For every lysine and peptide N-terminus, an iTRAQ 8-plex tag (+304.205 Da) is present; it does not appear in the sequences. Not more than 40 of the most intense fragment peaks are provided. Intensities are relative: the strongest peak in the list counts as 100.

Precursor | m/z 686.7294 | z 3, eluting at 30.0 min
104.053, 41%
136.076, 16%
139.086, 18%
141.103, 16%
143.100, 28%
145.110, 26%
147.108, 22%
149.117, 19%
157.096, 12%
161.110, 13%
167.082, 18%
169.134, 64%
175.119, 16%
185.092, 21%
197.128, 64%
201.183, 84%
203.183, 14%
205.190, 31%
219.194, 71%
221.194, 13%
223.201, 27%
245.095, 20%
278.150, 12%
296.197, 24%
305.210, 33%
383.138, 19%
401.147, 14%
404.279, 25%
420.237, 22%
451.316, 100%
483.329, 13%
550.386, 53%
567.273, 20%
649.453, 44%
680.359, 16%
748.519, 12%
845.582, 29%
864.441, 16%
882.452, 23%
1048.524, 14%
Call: DM(ox)ITTPSFPVVVK
Est. probability: 99%
Modifications: oxidation on M2
Elemental formula: C80[13C]14H156N20[15N]2O26S
Monoisotopic mass: 2057.1692 Da
Precursor error: -1.4 ppm
Bonds covered: 9 of 12
Source protein: Synapsin-1 (A0A3Q1EXW1)
Protein positions: 277-289
Species: Acanthochromis polyacanthus
Measured neutral mass: 2057.166 Da
Stretches of unproven order: P6-F8
Fragment assignments:
451.32  y1
550.39  y2
649.45  y3
104.05  imm(M)
305.21  tag ion
845.58  y5
296.20  internal PVV
882.45  b5
420.24  b1
567.27  b2
864.44  b5-H2O
680.36  b3
1048.52  b7-H2O
748.52  y4

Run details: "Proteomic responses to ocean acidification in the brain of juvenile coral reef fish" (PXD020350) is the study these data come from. This sample is of Acanthochromis polyacanthus origin. The sample: material: whole brain; time: juvenile, 5 weeks old; extract: protein, tryptic peptides, SCX fractionated; mixed channels: control and elevated CO2 (short-term, long-term, inter-generational) for sensitive and tolerant parental phenotypes. Enzyme: trypsin. Instrument for these spectra: Q Exactive HF.